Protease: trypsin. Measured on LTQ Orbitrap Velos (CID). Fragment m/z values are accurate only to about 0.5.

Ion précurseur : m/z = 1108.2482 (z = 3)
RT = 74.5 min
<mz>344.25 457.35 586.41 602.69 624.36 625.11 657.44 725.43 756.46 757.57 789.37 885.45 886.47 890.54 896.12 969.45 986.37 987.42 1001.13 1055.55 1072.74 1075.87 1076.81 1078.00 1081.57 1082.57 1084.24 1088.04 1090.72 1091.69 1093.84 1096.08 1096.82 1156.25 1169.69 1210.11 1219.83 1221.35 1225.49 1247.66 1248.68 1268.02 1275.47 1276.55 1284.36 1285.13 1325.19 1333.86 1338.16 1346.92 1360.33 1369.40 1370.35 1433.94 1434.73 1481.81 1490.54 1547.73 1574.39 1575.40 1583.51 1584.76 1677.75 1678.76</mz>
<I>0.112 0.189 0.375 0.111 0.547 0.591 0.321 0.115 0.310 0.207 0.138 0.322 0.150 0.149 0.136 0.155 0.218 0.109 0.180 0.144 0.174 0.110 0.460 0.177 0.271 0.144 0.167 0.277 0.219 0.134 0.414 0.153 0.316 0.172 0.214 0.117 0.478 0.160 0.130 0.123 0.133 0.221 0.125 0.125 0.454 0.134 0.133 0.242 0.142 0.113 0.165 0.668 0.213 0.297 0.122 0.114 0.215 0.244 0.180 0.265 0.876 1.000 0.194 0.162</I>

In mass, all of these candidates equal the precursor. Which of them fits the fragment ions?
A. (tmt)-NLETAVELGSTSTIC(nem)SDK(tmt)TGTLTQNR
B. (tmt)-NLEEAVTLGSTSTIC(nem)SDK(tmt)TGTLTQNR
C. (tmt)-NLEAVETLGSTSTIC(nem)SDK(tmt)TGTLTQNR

C, that is, (tmt)-NLEAVETLGSTSTIC(nem)SDK(tmt)TGTLTQNR. The b and y ion matches total 19 for A, 21 for B and 25 for C.

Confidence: 99%
Ion assignments: 344.25: b1, 457.35: b2, 586.41: b3, 624.36: y9++, 657.44: b4, 725.43: y11++, 756.46: b5, 789.37: y7, 885.45: b6, 886.47: b6 M+1, 890.54: y8, 896.12: y13++, 969.45: b7-NH3, 986.37: b7, 987.42: b7 M+1, 1081.57: b8-H2O, 1082.57: b8-H2O M+1, 1084.24: y17++, 1219.83: y20++, 1247.66: y9, 1268.02: b19++, 1284.36: y21++, 1333.86: y22++, 1346.92: b21++, 1360.33: y23-H2O++, 1369.40: y23++, 1433.94: y24++, 1490.54: y25++, 1677.75: y12, 1678.76: y12 M+1